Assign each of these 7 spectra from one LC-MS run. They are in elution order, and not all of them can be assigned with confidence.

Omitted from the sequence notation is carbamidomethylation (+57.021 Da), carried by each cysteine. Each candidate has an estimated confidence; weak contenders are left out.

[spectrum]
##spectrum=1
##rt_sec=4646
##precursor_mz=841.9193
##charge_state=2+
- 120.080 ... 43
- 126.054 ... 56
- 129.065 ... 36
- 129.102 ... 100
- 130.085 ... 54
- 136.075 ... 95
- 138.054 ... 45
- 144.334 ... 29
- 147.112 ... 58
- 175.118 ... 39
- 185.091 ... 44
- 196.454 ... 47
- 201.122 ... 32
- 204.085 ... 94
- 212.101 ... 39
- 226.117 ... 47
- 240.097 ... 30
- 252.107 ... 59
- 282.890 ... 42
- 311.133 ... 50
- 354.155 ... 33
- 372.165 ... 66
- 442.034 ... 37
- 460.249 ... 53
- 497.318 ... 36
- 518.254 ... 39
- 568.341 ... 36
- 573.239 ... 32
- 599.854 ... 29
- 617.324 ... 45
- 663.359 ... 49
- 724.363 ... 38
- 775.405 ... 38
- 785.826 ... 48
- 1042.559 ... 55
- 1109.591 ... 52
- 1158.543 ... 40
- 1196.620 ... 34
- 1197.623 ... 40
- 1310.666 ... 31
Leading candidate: AYHNSPAYLAYVNAK with an M+1 precursor
Chance of being right: 0.90
Lower-ranked matches: none in contention
Theoretical neutral mass: 1680.8260 Da
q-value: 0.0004
Neutral mass: 1681.824 Da (M+1 peak)
Labelled peaks:
mz,ion
129.10,y1-18
136.08,imm. Y
372.17,b3
147.11,y1
130.09,y1-17
1109.59,y10
1197.62,y11 isotope
724.36,y13(2+)
1196.62,y11
354.16,b3-18
573.24,b5
201.12,y2-17
1310.67,y12

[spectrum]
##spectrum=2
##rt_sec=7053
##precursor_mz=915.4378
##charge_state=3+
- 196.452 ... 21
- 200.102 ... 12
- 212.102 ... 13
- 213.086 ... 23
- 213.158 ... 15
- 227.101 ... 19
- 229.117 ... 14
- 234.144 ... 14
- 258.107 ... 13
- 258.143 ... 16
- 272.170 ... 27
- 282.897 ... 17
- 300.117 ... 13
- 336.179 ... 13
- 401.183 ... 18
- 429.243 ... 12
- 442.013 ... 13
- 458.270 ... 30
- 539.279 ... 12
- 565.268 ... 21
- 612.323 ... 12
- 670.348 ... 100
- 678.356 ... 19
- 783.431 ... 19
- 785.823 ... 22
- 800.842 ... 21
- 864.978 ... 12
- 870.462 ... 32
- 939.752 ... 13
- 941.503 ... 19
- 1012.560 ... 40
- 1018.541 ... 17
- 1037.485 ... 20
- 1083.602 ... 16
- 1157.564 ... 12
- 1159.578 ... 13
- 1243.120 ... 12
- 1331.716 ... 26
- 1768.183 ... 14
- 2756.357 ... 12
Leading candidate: GGPGPQALEETMQTSTSEASLPDSVPR with an M+2 precursor
Chance of being right: 0.90
Lower-ranked matches: none in contention
Theoretical neutral mass: 2741.2814 Da
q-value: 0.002
Neutral mass: 2743.292 Da (M+2 peak)
Labelled peaks:
mz,ion
670.35,y6
870.46,y8
458.27,y4
272.17,y2
565.27,b7
1037.49,b11
941.50,y9
678.36,b8
783.43,y7
212.10,b3
300.12,int. PDS
539.28,int. PQALE
1157.56,y11

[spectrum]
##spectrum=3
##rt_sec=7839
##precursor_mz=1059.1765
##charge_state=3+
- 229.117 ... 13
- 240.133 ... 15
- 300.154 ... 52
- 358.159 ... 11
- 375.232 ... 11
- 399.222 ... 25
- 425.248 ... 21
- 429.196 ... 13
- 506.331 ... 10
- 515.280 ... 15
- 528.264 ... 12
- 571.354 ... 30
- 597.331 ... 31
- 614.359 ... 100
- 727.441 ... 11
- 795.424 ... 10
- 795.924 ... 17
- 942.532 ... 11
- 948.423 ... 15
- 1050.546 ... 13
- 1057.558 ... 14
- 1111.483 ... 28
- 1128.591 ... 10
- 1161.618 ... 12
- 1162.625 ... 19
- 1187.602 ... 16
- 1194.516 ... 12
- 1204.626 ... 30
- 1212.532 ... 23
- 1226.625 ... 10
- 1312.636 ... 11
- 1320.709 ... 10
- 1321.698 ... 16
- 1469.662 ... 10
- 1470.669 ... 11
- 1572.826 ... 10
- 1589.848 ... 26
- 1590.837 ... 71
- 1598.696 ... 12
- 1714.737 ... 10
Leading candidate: KGETVSCWYTGSLEDGTVFDTN[+0.9840]IPAAARK with an M+1 precursor
Chance of being right: 0.80
Lower-ranked matches: none in contention
Neutral mass: 3174.508 Da (M+1 peak)
Labelled peaks:
mz,ion
1204.63,y11
1111.48,b9
1212.53,b10
1187.60,y11-17
240.13,int. PAA
948.42,b8
515.28,b5
1057.56,y10
1194.52,b10-18
1598.70,b14
942.53,y9
1470.67,b13 isotope
358.16,int. LED
1469.66,b13

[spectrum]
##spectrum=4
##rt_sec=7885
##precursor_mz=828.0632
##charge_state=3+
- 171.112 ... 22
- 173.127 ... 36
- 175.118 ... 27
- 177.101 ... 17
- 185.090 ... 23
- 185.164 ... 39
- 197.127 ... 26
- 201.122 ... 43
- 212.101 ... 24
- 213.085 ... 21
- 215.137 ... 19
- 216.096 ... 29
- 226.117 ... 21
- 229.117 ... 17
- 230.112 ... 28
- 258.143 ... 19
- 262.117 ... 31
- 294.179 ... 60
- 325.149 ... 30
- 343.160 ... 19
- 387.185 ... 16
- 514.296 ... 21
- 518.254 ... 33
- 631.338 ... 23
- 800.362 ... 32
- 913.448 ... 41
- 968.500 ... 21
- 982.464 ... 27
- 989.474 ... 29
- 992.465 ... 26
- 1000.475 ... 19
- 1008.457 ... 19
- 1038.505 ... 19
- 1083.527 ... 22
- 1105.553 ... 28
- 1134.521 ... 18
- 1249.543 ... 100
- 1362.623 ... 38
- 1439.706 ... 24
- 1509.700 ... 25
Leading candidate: ATTHFNQLSM[+15.9949]TQLETMINQEK with an M+1 precursor
Chance of being right: 0.85
Lower-ranked matches: none in contention
Theoretical neutral mass: 2480.1676 Da
Neutral mass: 2481.168 Da (M+1 peak)
Labelled peaks:
mz,ion
913.45,b8
518.25,y4
800.36,b7
1105.55,y9
982.46,b17(2+)
992.47,y8
631.34,y5
1000.48,b9
258.14,y2-18
387.19,y3-17

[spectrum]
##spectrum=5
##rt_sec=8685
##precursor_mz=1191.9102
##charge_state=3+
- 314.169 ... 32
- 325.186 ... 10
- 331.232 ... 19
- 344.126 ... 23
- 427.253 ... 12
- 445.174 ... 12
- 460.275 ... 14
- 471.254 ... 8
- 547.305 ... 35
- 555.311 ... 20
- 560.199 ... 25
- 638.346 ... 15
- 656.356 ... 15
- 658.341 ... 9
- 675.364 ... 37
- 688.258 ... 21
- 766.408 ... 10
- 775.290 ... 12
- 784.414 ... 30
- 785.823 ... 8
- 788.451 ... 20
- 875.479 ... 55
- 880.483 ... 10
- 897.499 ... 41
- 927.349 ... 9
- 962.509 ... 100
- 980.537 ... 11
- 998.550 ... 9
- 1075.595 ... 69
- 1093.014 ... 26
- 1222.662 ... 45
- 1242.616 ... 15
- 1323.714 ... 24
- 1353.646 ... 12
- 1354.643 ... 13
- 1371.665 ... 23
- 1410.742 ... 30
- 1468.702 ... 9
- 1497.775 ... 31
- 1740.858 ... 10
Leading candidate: IAELQTQLTEDEPM[+15.9949]DTDQSSTFLSSIQSEIAK with an M+2 precursor
Chance of being right: 0.85
Lower-ranked matches: none in contention
Theoretical neutral mass: 3570.6771 Da
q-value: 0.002
Neutral mass: 3572.709 Da (M+2 peak)
Labelled peaks:
mz,ion
962.51,y9
1075.60,y10
875.48,y8
1222.66,y11
897.50,b8
675.36,y6
547.31,y5
314.17,b3
1497.78,y14
1410.74,y13
784.41,b7
1323.71,y12
1371.67,b12
555.31,b5
788.45,y7
331.23,y3
656.36,b6
1242.62,b11
638.35,b6-18
460.28,y4
1354.64,b12-17
1353.65,b12-18
427.25,b4
980.54,b9-18
1740.86,y16
766.41,b7-18
658.34,y6-17
998.55,b9
1468.70,b13
471.25,int. LQTQ

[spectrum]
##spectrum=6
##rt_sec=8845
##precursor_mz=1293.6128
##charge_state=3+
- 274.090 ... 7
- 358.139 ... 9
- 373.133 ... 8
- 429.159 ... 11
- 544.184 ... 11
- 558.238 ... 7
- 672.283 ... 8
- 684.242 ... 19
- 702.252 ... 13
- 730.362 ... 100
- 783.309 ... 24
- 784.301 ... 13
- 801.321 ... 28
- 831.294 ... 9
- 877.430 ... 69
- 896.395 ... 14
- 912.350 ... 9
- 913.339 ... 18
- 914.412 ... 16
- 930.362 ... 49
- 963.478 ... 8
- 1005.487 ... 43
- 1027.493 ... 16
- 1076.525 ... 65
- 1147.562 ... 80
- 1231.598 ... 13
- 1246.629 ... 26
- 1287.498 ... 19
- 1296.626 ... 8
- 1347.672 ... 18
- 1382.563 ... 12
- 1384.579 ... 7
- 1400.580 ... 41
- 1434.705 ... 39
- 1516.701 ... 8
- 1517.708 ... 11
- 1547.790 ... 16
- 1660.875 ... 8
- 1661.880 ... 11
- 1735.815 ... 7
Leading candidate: VAEEENEEPMEIP[+15.9949]SEDDGTVLLSTVAAQFPGACGLR with an M+2 precursor
Chance of being right: 0.90
Lower-ranked matches: none in contention
Theoretical neutral mass: 3875.7717 Da
Neutral mass: 3877.817 Da (M+2 peak)
Labelled peaks:
mz,ion
730.36,y7
1147.56,y11
877.43,y8
1076.53,y10
930.36,b8
1005.49,y9
1400.58,b12
1434.71,y14
801.32,b7
1246.63,y12
783.31,b7-18
1287.50,b11
913.34,b8-17
1347.67,y13
1547.79,y15
784.30,b7-17
1382.56,b12-18
1661.88,y16 isotope
912.35,b8-18
358.14,int. EPM
1660.88,y16
672.28,b6
373.13,int. EEN
558.24,b5

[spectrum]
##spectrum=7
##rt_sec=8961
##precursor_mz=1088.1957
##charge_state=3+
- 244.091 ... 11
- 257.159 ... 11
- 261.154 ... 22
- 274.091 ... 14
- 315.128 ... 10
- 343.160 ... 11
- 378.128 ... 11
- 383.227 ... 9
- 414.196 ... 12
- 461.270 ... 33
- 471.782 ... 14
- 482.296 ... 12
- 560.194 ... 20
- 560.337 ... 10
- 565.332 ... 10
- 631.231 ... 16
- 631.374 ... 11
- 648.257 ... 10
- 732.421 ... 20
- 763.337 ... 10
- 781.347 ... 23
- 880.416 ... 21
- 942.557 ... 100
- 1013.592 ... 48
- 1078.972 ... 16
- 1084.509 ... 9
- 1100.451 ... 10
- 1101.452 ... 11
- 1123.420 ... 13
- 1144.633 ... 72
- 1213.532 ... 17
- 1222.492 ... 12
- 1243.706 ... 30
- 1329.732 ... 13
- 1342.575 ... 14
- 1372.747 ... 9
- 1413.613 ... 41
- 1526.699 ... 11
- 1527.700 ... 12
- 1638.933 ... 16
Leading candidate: AGGVEFGYVGFGGGMGGGM[+15.9949]ANEVMAPITAVTVNK with an M+1 precursor
Chance of being right: 0.45
Lower-ranked matches: AGGVEFGYVGFGGGM[+15.9949]GGGMANEVMAPITAVTVNK with an M+1 precursor (0.40)
Neutral mass: 3261.565 Da (M+1 peak)
Labelled peaks (top candidate):
mz,ion
942.56,y9
1144.63,y11
1013.59,y10
461.27,y4
1243.71,y12
781.35,b8
261.15,y2
880.42,b9
732.42,y7
471.78,y9(2+)
482.30,int. PITAV
414.20,b5
631.37,y6
343.16,int. NEV
244.09,int. NE
560.34,y5
315.13,int. ANE
763.34,b8-18
383.23,int. APIT
1372.75,y13
1084.51,b11

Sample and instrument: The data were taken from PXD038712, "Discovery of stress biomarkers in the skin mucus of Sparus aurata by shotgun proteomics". Source species: Sparus aurata. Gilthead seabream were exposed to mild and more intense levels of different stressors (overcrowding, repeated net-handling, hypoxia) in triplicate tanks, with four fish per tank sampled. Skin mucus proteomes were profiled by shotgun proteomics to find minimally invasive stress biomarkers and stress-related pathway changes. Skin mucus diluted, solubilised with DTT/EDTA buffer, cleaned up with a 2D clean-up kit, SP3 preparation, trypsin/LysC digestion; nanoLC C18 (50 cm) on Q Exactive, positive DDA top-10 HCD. Sample conditions: material: skin mucus; treatment: hypoxia. Cleavage enzyme: trypsin. Which instrument? Q Exactive.